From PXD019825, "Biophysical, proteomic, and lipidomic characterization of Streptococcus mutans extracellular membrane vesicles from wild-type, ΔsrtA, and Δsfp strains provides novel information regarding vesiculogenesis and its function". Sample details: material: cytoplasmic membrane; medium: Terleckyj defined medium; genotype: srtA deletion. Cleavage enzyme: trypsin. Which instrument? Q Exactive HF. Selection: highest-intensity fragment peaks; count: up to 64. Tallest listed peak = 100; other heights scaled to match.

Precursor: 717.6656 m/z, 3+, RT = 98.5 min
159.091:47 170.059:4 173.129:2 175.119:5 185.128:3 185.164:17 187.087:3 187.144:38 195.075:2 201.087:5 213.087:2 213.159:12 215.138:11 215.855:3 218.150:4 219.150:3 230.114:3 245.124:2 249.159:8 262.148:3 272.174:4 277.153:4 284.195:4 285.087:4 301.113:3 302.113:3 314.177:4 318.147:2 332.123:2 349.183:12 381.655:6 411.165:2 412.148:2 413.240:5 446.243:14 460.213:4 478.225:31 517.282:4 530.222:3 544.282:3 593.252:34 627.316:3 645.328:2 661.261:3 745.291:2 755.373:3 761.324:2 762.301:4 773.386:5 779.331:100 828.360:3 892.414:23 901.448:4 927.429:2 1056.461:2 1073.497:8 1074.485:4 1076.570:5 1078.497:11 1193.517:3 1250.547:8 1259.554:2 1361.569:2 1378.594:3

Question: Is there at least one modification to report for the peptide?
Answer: Negative.

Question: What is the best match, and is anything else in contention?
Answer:
1. VLAEMTQQGDWIWDESSR [99%]

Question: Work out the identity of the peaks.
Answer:
  175.119 y1
  262.148 y2
  349.183 y3
  478.225 y4
  593.252 y5
  779.331 y6
  892.414 y7
  1078.497 y8
  1193.517 y9
  1250.547 y10
  1378.594 y11
  213.159 b2
  284.195 b3
  413.240 b4
  544.282 b5
  645.328 b6
  773.386 b7
  901.448 b8
  1073.497 b10
  1259.554 b11
  245.124 y2-17
  460.213 y4-18
  761.324 y6-18
  762.301 y6-17
  381.655 y6-17^2+
  1361.569 y11-17
  627.316 b6-18
  755.373 b7-18
  1056.461 b10-17
  185.164 a2
  185.128 int LA
  201.087 int AE
  230.114 int TQ
  301.113 int QGD
  302.113 int DW
  159.091 W immonium